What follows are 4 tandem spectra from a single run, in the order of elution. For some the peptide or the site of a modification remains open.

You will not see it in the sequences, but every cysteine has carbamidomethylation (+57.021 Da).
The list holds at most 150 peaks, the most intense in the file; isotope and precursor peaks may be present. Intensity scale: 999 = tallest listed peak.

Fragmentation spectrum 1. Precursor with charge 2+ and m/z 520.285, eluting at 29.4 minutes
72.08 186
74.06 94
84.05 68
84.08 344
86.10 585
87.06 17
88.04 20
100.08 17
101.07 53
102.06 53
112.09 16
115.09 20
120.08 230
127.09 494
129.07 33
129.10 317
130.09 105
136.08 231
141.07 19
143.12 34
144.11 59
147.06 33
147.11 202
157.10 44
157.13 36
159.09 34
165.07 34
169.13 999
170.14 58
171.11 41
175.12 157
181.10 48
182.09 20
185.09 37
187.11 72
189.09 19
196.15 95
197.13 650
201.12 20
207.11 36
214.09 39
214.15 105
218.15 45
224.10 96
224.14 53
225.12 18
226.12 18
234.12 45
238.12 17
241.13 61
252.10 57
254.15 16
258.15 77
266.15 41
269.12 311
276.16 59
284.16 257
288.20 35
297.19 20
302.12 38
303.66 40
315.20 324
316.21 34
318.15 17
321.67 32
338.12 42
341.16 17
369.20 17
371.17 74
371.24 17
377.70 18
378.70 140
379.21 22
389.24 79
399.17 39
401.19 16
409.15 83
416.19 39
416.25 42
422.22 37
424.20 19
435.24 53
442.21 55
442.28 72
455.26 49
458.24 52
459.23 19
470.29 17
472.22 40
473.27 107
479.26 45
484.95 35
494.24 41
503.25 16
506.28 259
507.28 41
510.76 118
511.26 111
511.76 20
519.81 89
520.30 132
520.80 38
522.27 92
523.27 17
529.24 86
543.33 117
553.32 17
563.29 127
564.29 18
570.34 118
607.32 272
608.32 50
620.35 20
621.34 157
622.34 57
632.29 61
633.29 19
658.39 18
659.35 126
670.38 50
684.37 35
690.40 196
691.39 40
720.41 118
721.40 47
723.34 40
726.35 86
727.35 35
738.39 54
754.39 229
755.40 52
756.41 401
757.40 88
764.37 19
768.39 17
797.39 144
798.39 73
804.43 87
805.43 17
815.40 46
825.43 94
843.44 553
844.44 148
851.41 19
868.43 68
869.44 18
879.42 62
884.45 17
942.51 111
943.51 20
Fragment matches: 72.08 [imm V], 74.06 [imm T], 84.08 [imm K-NH3], 129.10 [y1-H2O], 130.09 [y1-NH3], 147.11 [y1], 159.09 [imm W], 169.13 [a2], 170.14 [a2 13C], 197.13 [b2], 201.12 [y2-NH3], 218.15 [y2], 266.15 [b3-H2O], 284.16 [b3], 297.19 [y3-H2O], 315.20 [y3], 316.21 [y3 13C], 321.67 [y6-NH3++], 341.16 [int. PWG], 371.17 [int. SPW], 378.70 [y7++], 379.21 [y7++ 13C], 416.25 [y4], 422.22 [y8++], 442.21 [int. PWGT], 455.26 [y5-H2O], 473.27 [y5], 659.35 [y6], 738.39 [y7-H2O], 756.41 [y7], 757.40 [y7 13C], 825.43 [y8-H2O], 843.44 [y8], 844.44 [y8 13C], 942.51 [y9], 943.51 [y9 13C]
Interpretation: PVSPWGTPAK
Assignment confidence: confident, 99%
PTMs: none
Bond coverage: 9 of 9
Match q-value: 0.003

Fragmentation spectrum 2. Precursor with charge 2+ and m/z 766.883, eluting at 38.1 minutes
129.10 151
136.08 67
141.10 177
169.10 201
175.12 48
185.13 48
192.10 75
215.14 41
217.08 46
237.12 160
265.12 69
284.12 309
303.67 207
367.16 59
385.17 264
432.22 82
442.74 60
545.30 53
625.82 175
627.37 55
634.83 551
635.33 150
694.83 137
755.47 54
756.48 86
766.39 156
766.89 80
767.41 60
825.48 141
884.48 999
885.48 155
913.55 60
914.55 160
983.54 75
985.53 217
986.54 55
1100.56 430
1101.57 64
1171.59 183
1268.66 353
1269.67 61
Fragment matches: 136.08 [imm Y], 141.10 [int. PA-CO], 169.10 [int. PA], 175.12 [y1], 217.08 [int. DT], 237.12 [a2], 265.12 [b2], 284.12 [int. PAD], 385.17 [int. TPAD], 432.22 [y4], 442.74 [y8++], 545.30 [y5], 625.82 [y12-H2O++], 634.83 [y12++], 635.33 [y12++ 13C], 884.48 [y8], 885.48 [y8 13C], 985.53 [y9], 986.54 [y9 13C], 1100.56 [y10], 1101.57 [y10 13C], 1171.59 [y11], 1268.66 [y12], 1269.67 [y12 13C]
Interpretation: YTPADTPLEIGAQ(deam)R
Assignment confidence: probable, 95%
PTMs: deamidation on Q13
Bond coverage: 8 of 13
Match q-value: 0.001

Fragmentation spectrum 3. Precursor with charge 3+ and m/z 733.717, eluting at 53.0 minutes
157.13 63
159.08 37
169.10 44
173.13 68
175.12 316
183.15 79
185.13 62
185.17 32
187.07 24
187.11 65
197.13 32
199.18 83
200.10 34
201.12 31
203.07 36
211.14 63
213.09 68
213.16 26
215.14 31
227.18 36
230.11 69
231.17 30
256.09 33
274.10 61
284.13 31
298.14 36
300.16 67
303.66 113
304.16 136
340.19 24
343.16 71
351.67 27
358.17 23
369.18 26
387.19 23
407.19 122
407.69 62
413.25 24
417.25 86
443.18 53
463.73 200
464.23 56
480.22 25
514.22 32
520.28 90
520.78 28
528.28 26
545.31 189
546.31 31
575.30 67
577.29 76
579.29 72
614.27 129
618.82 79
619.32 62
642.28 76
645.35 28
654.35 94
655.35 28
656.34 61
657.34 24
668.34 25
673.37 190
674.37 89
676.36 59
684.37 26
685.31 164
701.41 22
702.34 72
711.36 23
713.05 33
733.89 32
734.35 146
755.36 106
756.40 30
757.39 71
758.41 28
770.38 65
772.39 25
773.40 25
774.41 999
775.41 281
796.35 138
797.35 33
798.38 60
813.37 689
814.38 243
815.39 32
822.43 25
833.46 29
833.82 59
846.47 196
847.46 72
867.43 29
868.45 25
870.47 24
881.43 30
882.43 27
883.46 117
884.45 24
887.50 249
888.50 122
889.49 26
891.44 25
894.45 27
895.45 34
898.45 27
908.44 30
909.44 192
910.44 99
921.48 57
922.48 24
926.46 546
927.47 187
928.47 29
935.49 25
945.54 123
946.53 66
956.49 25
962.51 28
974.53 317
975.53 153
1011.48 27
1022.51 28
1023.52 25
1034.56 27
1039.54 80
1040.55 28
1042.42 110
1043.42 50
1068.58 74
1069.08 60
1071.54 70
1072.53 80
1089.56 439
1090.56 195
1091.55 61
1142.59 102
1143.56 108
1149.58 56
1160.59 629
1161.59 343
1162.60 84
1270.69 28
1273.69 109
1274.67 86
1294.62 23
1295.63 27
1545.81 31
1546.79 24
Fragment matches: 157.13 [int. IA-CO], 159.08 [int. DA-CO], 173.13 [int. SI-CO], 175.12 [y1], 185.13 [int. IA], 187.07 [int. DA], 197.13 [int. IT-H2O], 199.18 [int. LI-CO], 200.10 [int. AQ], 201.12 [int. SI], 203.07 [int. DS], 215.14 [int. IT], 227.18 [int. LI], 230.11 [int. TQ], 256.09 [int. ADS-H2O], 274.10 [int. ADS], 300.16 [int. IAD], 304.16 [y2], 343.16 [b6++], 358.17 [int. TQQ], 387.19 [int. IADS], 407.19 [b7++], 407.69 [b7++ 13C], 417.25 [y3], 443.18 [int. PETD], 463.73 [b8++], 514.22 [int. PETDA], 520.28 [b9++], 520.78 [b9++ 13C], 528.28 [y4-NH3], 545.31 [y4], 546.31 [y4 13C], 614.27 [b5], 642.28 [int. PETDAQ], 656.34 [y5-NH3], 673.37 [y5], 674.37 [y5 13C], 685.31 [b6], 756.40 [y6-H2O], 757.39 [y6-NH3], 774.41 [y6], 775.41 [y6 13C], 796.35 [b7-NH3], 797.35 [b7-NH3 13C], 813.37 [b7], 814.38 [b7 13C], 870.47 [y7-NH3], 887.50 [y7], 888.50 [y7 13C], 908.44 [b8-H2O], 909.44 [b8-NH3], 910.44 [b8-NH3 13C], 926.46 [b8], 927.47 [b8 13C], 928.47 [b8 13C2], 974.53 [y8], 975.53 [y8 13C], 1022.51 [b9-NH3], 1023.52 [b9-NH3 13C], 1039.54 [b9], 1071.54 [y9-H2O], 1072.53 [y9-NH3], 1089.56 [y9], 1090.56 [y9 13C], 1142.59 [y10-H2O], 1143.56 [y10-NH3], 1160.59 [y10], 1161.59 [y10 13C], 1162.60 [y10 13C2], 1273.69 [y11], 1294.62 [b12-H2O], 1295.63 [b12-H2O 13C]
Interpretation: (carb)-KPETDAQLIADSITQQLER
Assignment confidence: possible, 60%
Not ruled out: K(carb)PETDAQLIADSITQQLER, unlikely, 20%
The peaks do not settle the modification site.

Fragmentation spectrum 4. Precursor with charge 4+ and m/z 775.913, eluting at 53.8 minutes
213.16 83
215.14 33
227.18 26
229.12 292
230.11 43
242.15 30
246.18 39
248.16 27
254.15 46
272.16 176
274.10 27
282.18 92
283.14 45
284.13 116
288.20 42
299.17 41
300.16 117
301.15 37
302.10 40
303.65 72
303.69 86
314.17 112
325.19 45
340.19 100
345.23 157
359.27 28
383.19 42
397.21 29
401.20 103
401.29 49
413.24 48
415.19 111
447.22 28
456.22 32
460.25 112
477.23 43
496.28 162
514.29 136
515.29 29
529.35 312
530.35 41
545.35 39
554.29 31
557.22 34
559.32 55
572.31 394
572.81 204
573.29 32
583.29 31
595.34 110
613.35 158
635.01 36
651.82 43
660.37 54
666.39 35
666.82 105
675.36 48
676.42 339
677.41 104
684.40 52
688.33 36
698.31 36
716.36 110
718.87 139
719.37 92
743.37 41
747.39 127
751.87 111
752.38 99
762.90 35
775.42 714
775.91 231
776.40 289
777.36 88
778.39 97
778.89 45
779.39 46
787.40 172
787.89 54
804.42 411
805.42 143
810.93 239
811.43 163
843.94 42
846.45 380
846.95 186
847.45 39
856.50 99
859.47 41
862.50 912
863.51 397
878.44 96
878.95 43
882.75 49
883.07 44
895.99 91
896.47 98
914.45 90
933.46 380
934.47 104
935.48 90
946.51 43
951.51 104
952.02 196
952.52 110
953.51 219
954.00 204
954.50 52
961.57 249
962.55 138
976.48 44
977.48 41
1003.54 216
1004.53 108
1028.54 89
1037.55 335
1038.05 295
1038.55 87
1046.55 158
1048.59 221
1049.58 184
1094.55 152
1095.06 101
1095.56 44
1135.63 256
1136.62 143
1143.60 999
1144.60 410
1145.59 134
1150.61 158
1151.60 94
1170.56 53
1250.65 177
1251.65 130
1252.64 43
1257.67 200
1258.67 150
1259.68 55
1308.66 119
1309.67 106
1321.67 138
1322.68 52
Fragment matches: no assignments
Interpretation: unidentified

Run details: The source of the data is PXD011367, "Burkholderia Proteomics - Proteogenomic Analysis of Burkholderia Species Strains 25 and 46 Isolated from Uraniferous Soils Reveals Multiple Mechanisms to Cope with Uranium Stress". Source species: Burkholderia sp. H5.7(2011). Sample conditions: strain: SRS-46; genome: SAMN08567954; material: cells; treatment: untreated (no uranium); dose: 0 µM uranium; time: 1 day; medium: 4 M medium with 0.04% yeast extract. Protein digestion was performed with trypsin. Recorded on Q Exactive.